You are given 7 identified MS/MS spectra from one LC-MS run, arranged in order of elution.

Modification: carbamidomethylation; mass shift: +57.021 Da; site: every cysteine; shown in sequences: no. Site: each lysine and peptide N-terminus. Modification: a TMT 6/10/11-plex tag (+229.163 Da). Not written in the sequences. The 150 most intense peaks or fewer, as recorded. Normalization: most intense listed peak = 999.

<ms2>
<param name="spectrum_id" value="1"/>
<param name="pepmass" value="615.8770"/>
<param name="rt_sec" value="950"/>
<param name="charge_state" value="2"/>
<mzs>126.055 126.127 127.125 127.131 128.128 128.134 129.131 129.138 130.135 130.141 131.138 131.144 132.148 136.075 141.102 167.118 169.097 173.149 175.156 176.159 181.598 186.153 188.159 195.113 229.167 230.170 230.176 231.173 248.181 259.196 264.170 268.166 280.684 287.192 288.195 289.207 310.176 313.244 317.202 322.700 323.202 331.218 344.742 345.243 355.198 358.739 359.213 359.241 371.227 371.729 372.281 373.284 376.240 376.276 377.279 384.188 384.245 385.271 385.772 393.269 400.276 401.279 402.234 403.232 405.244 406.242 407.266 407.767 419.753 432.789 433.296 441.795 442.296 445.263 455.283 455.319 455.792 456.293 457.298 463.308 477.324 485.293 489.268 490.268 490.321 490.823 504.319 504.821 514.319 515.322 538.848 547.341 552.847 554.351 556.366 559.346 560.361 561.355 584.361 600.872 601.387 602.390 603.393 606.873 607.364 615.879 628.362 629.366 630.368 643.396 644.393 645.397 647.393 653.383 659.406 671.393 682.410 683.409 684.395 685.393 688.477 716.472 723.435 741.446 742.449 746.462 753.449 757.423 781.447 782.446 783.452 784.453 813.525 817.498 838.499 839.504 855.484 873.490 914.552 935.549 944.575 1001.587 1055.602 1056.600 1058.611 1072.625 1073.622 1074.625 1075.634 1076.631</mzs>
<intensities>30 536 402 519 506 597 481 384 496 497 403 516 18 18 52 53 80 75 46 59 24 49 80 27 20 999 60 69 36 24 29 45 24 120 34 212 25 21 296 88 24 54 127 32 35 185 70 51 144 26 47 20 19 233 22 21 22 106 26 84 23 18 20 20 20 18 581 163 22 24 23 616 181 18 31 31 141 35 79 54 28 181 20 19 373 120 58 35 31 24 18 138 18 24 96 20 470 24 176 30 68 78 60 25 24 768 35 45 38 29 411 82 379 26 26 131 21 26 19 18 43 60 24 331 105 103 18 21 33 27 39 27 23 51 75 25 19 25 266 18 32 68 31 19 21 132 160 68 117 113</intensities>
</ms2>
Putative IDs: {"SPAVSPSK": "near certain, 99%"}
Molecular formula: C49[13C]8H97N11[15N]2O16
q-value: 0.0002
Protein: Beta-adducin (Add2, Q05764)
Location: 614-621
Taxon: Rattus norvegicus
Assigned peaks: tag ion at 230.170, precursor++ at 615.879, tag reporter at 128.134, tag reporter at 126.127, tag reporter at 127.131, tag reporter at 131.144, tag reporter at 128.128, tag reporter at 130.141, tag reporter at 130.135, tag reporter at 129.131, y3 at 560.361, tag reporter at 131.138, tag reporter at 127.125, tag reporter at 129.138, y4 at 647.393, b1 at 317.202, y7 at 914.552, y1 at 376.276, a1 at 289.207, b3 at 485.293, b4 at 584.361, b5 at 671.393, y5 at 746.462, a4 at 556.366, a3 at 457.298, tag ion isotope at 231.173, y2 at 463.308, y6 at 817.498, internal-PAV at 268.166, internal-PAVS at 355.198, a5 at 643.396, b5-H2O at 653.383, precursor-H2O++ at 606.873, precursor-NH3++ at 607.364, y1 isotope at 377.279, b7 at 855.484, tag reporter isotope at 132.148

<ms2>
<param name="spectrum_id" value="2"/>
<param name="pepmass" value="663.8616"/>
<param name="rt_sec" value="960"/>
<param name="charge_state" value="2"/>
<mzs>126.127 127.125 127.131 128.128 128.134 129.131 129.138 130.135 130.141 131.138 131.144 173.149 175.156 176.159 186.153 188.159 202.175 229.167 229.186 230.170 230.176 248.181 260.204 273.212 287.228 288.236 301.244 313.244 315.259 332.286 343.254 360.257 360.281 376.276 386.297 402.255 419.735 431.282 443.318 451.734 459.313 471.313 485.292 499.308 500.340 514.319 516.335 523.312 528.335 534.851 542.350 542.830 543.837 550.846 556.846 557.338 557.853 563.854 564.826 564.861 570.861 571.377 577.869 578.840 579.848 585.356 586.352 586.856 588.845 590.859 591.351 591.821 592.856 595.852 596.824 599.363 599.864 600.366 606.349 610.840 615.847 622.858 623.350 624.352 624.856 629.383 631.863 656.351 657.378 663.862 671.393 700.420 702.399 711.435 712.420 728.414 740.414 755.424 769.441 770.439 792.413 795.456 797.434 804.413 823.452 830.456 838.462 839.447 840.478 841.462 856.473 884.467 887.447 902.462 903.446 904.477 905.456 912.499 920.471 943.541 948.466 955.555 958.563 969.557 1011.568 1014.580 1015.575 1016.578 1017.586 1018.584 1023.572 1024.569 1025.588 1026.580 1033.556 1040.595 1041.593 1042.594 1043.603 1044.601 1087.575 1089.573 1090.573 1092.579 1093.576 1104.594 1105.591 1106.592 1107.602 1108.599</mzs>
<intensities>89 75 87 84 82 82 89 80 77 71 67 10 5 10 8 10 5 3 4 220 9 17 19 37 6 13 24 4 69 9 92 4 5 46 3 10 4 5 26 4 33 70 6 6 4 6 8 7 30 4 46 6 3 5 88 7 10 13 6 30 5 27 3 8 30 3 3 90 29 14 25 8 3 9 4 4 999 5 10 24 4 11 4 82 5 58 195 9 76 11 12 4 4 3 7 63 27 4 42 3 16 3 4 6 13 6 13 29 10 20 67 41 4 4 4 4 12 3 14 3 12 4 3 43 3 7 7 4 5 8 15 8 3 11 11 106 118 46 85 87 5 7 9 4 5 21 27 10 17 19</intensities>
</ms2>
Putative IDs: {"LQGEM[+15.9949]M[+15.9949]K": "very likely, 90%"}
Molecular formula: C50[13C]8H101N11[15N]2O17S2
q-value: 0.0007
Protein: Vesicle-associated membrane protein-associated protein A (Vapa, Q9Z270)
Location: 182-188
Taxon: Rattus norvegicus
Assigned peaks: tag ion at 230.170, precursor-CH4SO++ at 631.863, b1 at 343.254, tag reporter at 126.127, tag reporter at 129.138, tag reporter at 127.131, tag reporter at 128.128, tag reporter at 128.134, tag reporter at 129.131, tag reporter at 130.135, tag reporter at 130.141, b4 at 657.378, tag reporter at 127.125, tag reporter at 131.138, b2 at 471.313, a1 at 315.259, tag reporter at 131.144, a4 at 629.383, y1 at 376.276, y2-CH4SO at 459.313, b3 at 528.335, b5-CH4SO at 740.414, a2 at 443.318, y5-CH4SO at 792.413, y6-CH4SO at 920.471, precursor++ at 663.862, y3-CH4SO at 606.349, y2 at 523.312, b5 at 804.413, b6-CH4SO at 887.447, a3 at 500.340

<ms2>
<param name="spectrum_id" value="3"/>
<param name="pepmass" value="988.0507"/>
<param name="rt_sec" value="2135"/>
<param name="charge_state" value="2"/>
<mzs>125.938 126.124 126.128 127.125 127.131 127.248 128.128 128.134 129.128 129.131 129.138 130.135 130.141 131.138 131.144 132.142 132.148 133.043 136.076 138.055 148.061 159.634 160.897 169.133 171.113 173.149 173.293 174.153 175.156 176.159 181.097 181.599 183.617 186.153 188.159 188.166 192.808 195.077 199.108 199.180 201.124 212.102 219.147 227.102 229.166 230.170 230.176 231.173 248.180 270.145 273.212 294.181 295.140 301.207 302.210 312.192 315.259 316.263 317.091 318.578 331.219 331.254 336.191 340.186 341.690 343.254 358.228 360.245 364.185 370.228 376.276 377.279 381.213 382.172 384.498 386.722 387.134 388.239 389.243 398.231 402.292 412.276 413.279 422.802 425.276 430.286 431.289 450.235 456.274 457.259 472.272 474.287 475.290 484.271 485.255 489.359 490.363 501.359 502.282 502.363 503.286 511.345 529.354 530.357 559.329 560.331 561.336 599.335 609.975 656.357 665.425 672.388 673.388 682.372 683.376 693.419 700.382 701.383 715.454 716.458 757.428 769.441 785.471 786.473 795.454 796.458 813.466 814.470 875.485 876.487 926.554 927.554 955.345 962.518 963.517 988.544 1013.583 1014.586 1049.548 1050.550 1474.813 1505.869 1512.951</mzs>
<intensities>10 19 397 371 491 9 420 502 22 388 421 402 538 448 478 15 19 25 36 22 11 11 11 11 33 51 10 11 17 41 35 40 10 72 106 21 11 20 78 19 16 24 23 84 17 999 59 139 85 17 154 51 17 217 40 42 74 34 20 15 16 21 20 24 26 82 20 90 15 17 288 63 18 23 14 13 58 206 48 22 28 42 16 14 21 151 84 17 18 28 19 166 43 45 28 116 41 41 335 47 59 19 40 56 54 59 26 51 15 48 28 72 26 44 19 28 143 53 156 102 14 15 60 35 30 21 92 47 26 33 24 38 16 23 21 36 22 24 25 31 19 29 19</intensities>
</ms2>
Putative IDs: {"ASNPTLLSSCPEIK": "near certain, 99%"}
Molecular formula: C80[13C]8H149N19[15N]2O27S
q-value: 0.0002
Protein: Pyridoxal phosphate homeostasis protein (Plpbp, A0ABK0LN13)
Location: 77-90
Taxon: Rattus norvegicus
Assigned peaks: tag ion at 230.170, tag reporter at 130.141, tag reporter at 128.134, tag reporter at 127.131, tag reporter at 131.144, tag reporter at 131.138, tag reporter at 129.138, tag reporter at 128.128, tag reporter at 130.135, tag reporter at 126.128, tag reporter at 129.131, tag reporter at 127.125, b3 at 502.282, y1 at 376.276, b1 at 301.207, b2 at 388.239, a3 at 474.287, y4 at 715.454, a1 at 273.212, b5 at 700.382, tag ion isotope at 231.173, y2 at 489.359, y4 isotope at 716.458, b6 at 813.466, a2 at 360.245, a5 at 672.388, y1 isotope at 377.279, a6 at 785.471, b3 isotope at 503.286, internal-CPE at 387.134, b5 isotope at 701.383, internal-PTL-H2O at 294.181, b4 at 599.335, b2 isotope at 389.243, b6 isotope at 814.470, b3-H2O at 484.271, b5-H2O at 682.372, a3 isotope at 475.290, internal-PTL at 312.192, y2 isotope at 490.363, b1 isotope at 302.210, a6 isotope at 786.473, y7 isotope at 1050.550, b6-H2O at 795.454, b3-NH3 at 485.255, a5 isotope at 673.388, y5 at 875.485, Imm-C(cam) at 133.043, y7 at 1049.548, b7 at 926.554, internal-PEI at 340.186, b8 isotope at 1014.586, y6 at 962.518, tag reporter at 129.128, b8 at 1013.583, y6 isotope at 963.517, internal-PTLL at 425.276, b6-H2O isotope at 796.458, b5-H2O isotope at 683.376, tag reporter at 126.124, tag reporter isotope at 132.148, b2-H2O at 370.228, tag reporter isotope at 132.142

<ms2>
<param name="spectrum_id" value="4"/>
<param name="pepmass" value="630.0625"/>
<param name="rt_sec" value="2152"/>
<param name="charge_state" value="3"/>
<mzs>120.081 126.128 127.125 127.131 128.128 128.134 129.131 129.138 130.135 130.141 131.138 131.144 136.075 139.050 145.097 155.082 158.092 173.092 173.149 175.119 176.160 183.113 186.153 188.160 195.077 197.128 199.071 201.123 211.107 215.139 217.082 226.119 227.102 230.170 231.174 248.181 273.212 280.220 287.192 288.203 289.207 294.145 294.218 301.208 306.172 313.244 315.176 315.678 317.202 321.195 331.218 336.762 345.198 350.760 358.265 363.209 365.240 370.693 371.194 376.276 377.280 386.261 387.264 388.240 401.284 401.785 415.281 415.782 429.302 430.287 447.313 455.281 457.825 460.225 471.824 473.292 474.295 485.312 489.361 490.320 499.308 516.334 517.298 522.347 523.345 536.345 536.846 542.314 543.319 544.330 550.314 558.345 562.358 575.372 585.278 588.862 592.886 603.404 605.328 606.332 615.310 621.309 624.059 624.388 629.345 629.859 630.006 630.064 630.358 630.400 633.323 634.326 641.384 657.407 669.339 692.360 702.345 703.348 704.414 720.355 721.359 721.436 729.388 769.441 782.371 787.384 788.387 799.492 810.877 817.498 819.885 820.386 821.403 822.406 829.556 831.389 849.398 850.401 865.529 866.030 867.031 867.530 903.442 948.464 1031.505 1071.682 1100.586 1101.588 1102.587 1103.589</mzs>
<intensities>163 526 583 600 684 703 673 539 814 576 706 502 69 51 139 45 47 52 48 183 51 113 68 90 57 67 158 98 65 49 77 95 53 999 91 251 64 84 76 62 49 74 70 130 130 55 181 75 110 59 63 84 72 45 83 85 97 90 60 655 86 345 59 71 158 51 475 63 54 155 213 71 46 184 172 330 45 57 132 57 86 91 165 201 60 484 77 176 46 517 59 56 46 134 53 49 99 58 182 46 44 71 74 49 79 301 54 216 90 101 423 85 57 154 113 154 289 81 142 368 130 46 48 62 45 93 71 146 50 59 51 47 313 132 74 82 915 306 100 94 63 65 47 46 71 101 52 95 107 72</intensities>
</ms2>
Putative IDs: {"KLELELEQAK": "near certain, 99%"}
Molecular formula: C77[13C]12H153N16[15N]3O24
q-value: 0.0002
Assigned peaks: tag ion at 230.170, tag reporter at 130.135, tag reporter at 131.138, tag reporter at 128.134, tag reporter at 128.128, tag reporter at 129.131, y1 at 376.276, tag reporter at 127.131, tag reporter at 127.125, tag reporter at 130.141, tag reporter at 129.138, tag reporter at 126.128, tag reporter at 131.144, b5++ at 536.345, b3++ at 415.281, precursor+++ at 630.064, y2 at 447.313, b4++ at 471.824, y2-NH3 at 430.287, b7++ at 657.407, y5-H2O at 799.492, y4 at 704.414, y3 at 575.372, b5 at 1071.682, precursor+++ isotope at 630.400, b6++ at 592.886, tag ion isotope at 231.174, y1 isotope at 377.280, y1-H2O at 358.265, b5++ isotope at 536.846, precursor-H2O+++ at 624.059, b3 at 829.556, b1++ at 294.218, b3++ isotope at 415.782, internal-LEQ at 371.194, y5 at 817.498, y3-NH3 at 558.345, y2-H2O at 429.302, precursor-H2O+++ isotope at 624.388, b8++ at 721.436, b2++ at 350.760

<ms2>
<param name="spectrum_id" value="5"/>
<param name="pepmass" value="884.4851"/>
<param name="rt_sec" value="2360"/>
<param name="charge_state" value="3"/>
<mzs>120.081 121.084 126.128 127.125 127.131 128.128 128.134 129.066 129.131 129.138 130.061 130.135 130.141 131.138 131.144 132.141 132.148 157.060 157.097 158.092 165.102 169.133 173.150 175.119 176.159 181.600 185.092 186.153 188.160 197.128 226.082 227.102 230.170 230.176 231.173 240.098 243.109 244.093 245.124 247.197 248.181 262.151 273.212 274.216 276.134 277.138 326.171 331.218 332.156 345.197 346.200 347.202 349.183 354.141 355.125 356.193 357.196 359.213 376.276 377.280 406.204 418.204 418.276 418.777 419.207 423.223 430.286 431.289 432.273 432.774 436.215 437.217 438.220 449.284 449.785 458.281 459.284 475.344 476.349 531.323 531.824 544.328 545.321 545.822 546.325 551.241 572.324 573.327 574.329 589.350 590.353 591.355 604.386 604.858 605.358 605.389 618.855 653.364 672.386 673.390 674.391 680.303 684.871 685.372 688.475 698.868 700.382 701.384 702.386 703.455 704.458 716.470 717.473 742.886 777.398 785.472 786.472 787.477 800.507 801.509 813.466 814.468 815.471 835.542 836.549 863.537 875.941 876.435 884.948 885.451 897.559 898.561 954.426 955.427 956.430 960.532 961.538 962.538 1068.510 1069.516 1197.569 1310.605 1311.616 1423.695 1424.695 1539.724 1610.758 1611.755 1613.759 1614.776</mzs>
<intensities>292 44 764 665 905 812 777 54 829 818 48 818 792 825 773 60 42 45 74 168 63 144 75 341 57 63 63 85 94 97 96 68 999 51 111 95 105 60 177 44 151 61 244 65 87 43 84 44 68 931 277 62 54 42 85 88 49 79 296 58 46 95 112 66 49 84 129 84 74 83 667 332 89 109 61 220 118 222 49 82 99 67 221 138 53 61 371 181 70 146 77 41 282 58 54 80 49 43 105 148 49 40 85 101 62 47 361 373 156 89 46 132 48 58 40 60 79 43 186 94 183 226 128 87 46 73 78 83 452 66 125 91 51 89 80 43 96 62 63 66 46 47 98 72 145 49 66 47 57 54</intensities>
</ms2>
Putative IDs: {"EKFPEFCSSPSPPVEVK": "near certain, 99%"}
Molecular formula: C113[13C]12H194N23[15N]3O34S
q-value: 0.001
Protein: Integrator complex subunit 3 (Ints3, A0A8I6G926)
Location: 490-506
Taxon: Rattus norvegicus
Assigned peaks: tag ion at 230.170, tag reporter at 127.131, tag reporter at 129.131, tag reporter at 131.138, tag reporter at 129.138, tag reporter at 130.135, tag reporter at 128.128, tag reporter at 130.141, tag reporter at 128.134, tag reporter at 131.144, tag reporter at 126.128, tag reporter at 127.125, y1 at 376.276, Imm-F at 120.081, y3 at 604.386, y2 at 475.344, b5++ at 545.321, y5 at 800.507, b5++ isotope at 545.822, b2 at 716.470, y6 at 897.559, tag ion isotope at 231.173, y6++ at 449.284, y5 isotope at 801.509, y6 isotope at 898.561, y4 at 703.455, a3 at 835.542, y3 isotope at 605.389, b1 at 359.213, b3++ at 432.273, b3 at 863.537, a2 at 688.475, y6++ isotope at 449.785, tag reporter isotope at 132.141, y1 isotope at 377.280, b5++ 2nd isotope at 546.325, b6++ at 618.855, y2 isotope at 476.349, b2 isotope at 717.473, b7++ at 698.868, y4 isotope at 704.458, a3 isotope at 836.549, Imm-F isotope at 121.084, a1 at 331.218, tag reporter isotope at 132.148
Probable co-eluting peptide: DLNQLFQQDSSSR, charge 2, m/z 883.95; its peaks: y1 at 175.119, y2 at 262.151, y3 at 349.183, y4 at 436.215, b2 at 458.281, y5 at 551.241, b3 at 572.324, b4 at 700.382, b5 at 813.466, y8 at 954.426, b6 at 960.532

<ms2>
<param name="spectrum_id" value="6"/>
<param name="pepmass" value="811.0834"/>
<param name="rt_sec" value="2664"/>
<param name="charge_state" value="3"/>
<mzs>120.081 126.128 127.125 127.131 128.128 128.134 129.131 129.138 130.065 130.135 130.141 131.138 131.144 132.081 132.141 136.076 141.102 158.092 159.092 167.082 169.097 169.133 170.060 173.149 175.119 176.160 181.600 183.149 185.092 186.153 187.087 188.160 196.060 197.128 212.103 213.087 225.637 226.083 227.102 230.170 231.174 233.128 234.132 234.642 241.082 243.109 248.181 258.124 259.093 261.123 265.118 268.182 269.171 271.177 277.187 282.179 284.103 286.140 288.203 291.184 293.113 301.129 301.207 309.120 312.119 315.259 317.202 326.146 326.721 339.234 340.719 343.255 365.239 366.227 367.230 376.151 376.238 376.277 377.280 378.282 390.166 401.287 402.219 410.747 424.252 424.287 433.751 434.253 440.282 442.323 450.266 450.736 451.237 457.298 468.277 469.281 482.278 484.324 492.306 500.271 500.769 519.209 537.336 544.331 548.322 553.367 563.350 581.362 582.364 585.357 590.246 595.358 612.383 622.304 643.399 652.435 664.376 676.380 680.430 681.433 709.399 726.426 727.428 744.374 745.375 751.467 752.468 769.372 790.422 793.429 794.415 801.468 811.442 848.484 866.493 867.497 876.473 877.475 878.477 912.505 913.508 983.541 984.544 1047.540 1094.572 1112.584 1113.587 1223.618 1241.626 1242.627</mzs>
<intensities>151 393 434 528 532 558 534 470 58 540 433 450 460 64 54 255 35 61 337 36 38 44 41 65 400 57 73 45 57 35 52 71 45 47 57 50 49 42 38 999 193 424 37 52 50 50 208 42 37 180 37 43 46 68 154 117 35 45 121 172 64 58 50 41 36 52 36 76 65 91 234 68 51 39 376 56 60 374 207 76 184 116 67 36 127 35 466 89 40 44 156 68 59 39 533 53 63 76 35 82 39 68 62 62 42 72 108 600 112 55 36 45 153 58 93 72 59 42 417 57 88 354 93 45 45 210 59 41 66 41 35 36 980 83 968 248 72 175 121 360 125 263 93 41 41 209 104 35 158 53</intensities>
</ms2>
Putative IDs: {"HTLVADPYEEAWNQM[+15.9949]LLR": "near certain, 99%"}
Molecular formula: C106[13C]4H168N27[15N]O32S
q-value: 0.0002
Protein: Sodium/hydrogen exchanger 1 (Slc9a1, P26431)
Location: 656-673
Taxon: Rattus norvegicus
Assigned peaks: tag ion at 230.170, b6 at 866.493, b3 at 581.362, tag reporter at 128.134, tag reporter at 130.135, tag reporter at 129.131, b2 at 468.277, tag reporter at 128.128, tag reporter at 127.131, tag reporter at 129.138, b6++ at 433.751, tag reporter at 131.144, tag reporter at 131.138, tag reporter at 127.125, tag reporter at 130.141, internal-PY-CO at 233.128, b4 at 680.430, y1 at 175.119, tag reporter at 126.128, b1 at 367.230, y7-CH4SO at 912.505, y6-CH4SO at 726.426, Imm-W at 159.092, y8-CH4SO at 983.541, Imm-Y at 136.076, b6 isotope at 867.497, b4++ at 340.719, b5 at 751.467, y9-CH4SO at 1112.584, tag ion isotope at 231.174, internal-PYE at 390.166, internal-PY at 261.123, b3++ at 291.184, y10-CH4SO at 1241.626, b2-H2O at 450.266, y5-CH4SO at 612.383, y7-CH4SO isotope at 913.508, y2 at 288.203, b3-H2O++ at 282.179, y3 at 401.287, b3 isotope at 582.364, b3-H2O at 563.350, y9-CH4SO isotope at 1113.587, y6-CH4SO isotope at 727.428, y8-CH4SO isotope at 984.544, a1 at 339.234, b6++ isotope at 434.253, b6-H2O at 848.484, y4-CH4SO at 484.324, a4 at 652.435, a3 at 553.367, y2-NH3 at 271.177, internal-PYEE at 519.209, y6 at 790.422, internal-YE at 293.113, b7++ at 482.278, y1-NH3 at 158.092, b5++ at 376.238, b5 isotope at 752.468, internal-WN at 301.129, internal-DP-CO at 185.092, b4 isotope at 681.433, internal-DPY at 376.151, tag reporter isotope at 132.141, y10-CH4SO isotope at 1242.627, b2 isotope at 469.281, b2++ at 234.642, internal-NQ at 243.109, internal-EE-H2O at 241.082, internal-DP at 213.087, b2-H2O++ at 225.637, internal-VAD at 286.140, internal-AW at 258.124, y4 at 548.322, y5 at 676.380, y8 at 1047.540, a2 at 440.282, internal-PY-CO isotope at 234.132, internal-YE-CO at 265.118, internal-EE at 259.093, internal-PYEEA at 590.246

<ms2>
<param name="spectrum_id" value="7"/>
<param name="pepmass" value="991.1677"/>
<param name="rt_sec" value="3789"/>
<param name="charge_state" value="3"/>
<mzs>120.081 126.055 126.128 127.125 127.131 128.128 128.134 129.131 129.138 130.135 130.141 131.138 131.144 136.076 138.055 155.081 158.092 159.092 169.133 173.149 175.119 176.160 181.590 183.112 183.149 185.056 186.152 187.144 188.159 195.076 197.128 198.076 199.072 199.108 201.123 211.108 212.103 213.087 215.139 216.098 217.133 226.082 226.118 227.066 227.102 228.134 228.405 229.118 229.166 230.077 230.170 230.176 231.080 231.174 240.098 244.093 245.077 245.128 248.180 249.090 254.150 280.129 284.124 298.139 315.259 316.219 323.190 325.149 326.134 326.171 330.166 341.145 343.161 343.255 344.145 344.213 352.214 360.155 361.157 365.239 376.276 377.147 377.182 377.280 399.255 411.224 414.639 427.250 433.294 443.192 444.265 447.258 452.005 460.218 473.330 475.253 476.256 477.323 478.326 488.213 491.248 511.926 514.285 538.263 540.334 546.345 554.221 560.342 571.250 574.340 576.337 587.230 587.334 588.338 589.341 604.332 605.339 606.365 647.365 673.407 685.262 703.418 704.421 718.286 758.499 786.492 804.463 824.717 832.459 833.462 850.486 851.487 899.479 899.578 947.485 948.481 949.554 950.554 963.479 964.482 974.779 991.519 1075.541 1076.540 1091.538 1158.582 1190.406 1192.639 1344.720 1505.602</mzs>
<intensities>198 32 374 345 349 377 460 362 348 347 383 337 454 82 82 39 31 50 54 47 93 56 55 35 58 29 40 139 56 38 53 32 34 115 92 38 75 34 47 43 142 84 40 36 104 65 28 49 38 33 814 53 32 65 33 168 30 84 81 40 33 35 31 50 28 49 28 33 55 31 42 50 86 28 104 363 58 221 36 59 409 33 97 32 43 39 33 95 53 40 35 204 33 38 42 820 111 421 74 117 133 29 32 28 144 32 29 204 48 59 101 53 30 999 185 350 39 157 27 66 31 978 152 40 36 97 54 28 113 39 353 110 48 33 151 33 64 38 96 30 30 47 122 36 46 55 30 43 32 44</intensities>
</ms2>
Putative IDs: {"NMIPFDQM[+15.9949]TIDDLNEVFPETK": "near certain, 99%"}
Molecular formula: C126[13C]8H209N27[15N]2O42S2
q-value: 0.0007
Protein: ATP synthase peripheral stalk subunit d, mitochondrial (Atp5pd, P31399)
Location: 124-144
Taxon: Rattus norvegicus
Assigned peaks: b3 at 588.338, y4 at 703.418, b2 at 475.253, tag ion at 230.170, tag reporter at 128.134, tag reporter at 131.144, y2 at 477.323, y1 at 376.276, tag reporter at 130.141, tag reporter at 128.128, tag reporter at 126.128, b1 at 344.213, tag reporter at 129.131, y5 at 850.486, tag reporter at 127.131, tag reporter at 129.138, tag reporter at 130.135, tag reporter at 127.125, tag reporter at 131.138, internal-PFD at 360.155, a2 at 447.258, a3 at 560.342, Imm-F at 120.081, b3 isotope at 589.341, internal-DQ at 244.093, y3 at 606.365, y4 isotope at 704.421, b6 at 947.485, internal-PF-CO at 217.133, internal-TI-CO at 187.144, b7 at 1075.541, internal-PFDQ at 488.213, internal-PE-CO at 199.108, b5 at 832.459, b2 isotope at 476.256, y5 isotope at 851.487, internal-IDD at 344.145, internal-PE at 227.102, internal-ID-CO at 201.123, internal-DLN at 343.161, internal-PF at 245.128, y2 isotope at 478.326, internal-LN at 228.134, tag ion isotope at 231.174, y6 at 949.554, y4++ at 352.214, b8-CH4SO at 1158.582, a5 at 804.463, internal-TI-H2O at 197.128, internal-ID at 229.118, a1 at 316.219, internal-TI at 215.139, internal-DQ-CO at 216.098, y8 at 1192.639, internal-TID at 330.166, internal-M[+15.9949]T at 249.090, b5 isotope at 833.462, y6 isotope at 950.554, b7 isotope at 1076.540, internal-PFD isotope at 361.157, internal-QM[+15.9949]T at 377.147, b6 isotope at 948.481, y1 isotope at 377.280, internal-M[+15.9949]T-H2O at 231.080

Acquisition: Source species: Rattus norvegicus. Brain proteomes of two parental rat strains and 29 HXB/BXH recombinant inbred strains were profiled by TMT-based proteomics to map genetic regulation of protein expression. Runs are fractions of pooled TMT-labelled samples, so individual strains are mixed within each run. Sample conditions: material: whole brain. enzyme=trypsin. MS2 spectra: HCD, acquired on Orbitrap Fusion.